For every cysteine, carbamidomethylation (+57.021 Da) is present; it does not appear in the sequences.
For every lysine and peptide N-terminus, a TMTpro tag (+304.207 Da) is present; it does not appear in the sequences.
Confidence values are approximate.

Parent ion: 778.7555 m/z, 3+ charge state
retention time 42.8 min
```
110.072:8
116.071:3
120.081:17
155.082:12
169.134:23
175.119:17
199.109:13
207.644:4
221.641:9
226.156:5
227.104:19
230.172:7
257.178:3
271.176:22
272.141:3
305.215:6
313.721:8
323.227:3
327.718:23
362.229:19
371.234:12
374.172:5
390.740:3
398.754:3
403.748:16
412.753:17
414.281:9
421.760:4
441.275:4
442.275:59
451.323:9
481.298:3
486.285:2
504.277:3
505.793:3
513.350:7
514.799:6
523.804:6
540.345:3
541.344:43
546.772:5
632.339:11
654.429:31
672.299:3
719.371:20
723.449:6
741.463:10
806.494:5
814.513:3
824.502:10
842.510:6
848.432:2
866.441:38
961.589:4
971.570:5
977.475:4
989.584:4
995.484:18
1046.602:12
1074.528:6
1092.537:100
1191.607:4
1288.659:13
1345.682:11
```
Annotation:
110.072 immonium H
120.081 immonium F
155.082 internal GP
175.119 y1
199.109 internal PE-CO
221.641 b1²⁺
227.104 internal PE
271.176 b2²⁺
305.215 whole tag
327.718 b3²⁺
362.229 b4-H2O²⁺
371.234 b4²⁺
374.172 internal PEF
412.753 b5-H2O²⁺
414.281 a1
421.760 b5²⁺
442.275 b1
486.285 b6-H2O²⁺
504.277 y4
513.350 a2
514.799 b7-H2O²⁺
523.804 b7²⁺
541.344 b2
546.772 y10²⁺
632.339 y6
654.429 b3
719.371 y7
723.449 b4-H2O
741.463 b4
814.513 a5
824.502 b5-H2O
842.510 b5
848.432 y8-H2O
866.441 y8
961.589 a6
971.570 b6-H2O
977.475 y9-H2O
989.584 b6
995.484 y9
1046.602 b7
1074.528 y10-H2O
1092.537 y10
1191.607 y11
1288.659 y12
1345.682 y13
Call: HVLSTFGPVPEFSGATVER - 99%
Mods: only the fixed ones | Formula: C100[13C]7H165N25[15N]2O31 | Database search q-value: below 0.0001 | Protein: Lambda-crystallin homolog (Cryl1, Q99KP3) | Order taken from the database: G14-A15, T16-E18

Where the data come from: Organism of origin: Mus musculus. Sample details: material: medial prefrontal cortex. Cleavage enzyme: trypsin. The instrument in this experiment was Orbitrap Fusion Lumos.